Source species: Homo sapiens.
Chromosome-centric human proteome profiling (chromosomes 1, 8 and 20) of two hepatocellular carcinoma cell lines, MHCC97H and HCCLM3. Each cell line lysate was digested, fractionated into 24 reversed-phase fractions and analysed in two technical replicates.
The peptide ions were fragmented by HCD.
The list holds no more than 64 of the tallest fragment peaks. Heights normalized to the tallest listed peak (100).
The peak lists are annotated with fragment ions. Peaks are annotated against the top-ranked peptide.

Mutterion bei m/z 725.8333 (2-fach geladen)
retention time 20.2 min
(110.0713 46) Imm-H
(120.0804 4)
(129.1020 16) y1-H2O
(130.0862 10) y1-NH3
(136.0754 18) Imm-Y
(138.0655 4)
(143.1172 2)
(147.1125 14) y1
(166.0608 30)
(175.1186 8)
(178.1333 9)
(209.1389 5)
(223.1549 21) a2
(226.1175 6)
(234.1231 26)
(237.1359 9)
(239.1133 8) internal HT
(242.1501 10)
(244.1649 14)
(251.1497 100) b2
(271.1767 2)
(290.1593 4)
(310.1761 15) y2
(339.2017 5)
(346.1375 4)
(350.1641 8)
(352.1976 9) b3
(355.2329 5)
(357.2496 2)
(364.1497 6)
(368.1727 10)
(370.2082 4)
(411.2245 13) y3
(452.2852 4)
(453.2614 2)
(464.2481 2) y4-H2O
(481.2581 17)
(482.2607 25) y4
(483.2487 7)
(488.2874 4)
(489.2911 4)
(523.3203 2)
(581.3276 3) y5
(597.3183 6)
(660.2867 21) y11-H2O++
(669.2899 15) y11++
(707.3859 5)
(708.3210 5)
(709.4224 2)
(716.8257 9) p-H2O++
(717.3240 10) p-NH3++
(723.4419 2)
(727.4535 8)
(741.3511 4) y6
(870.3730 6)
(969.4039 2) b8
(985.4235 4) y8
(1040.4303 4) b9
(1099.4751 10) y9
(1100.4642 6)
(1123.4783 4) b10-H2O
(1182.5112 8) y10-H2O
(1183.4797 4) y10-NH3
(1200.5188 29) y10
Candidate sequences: {"LHTNDEC(+57.02)VATYK": "99%"}
Modifications: carbamidomethylation on C7 | Formula: C61H95N17O22S | Explained intensity: 63% | Bond coverage: 10 of 11 | Species: Homo sapiens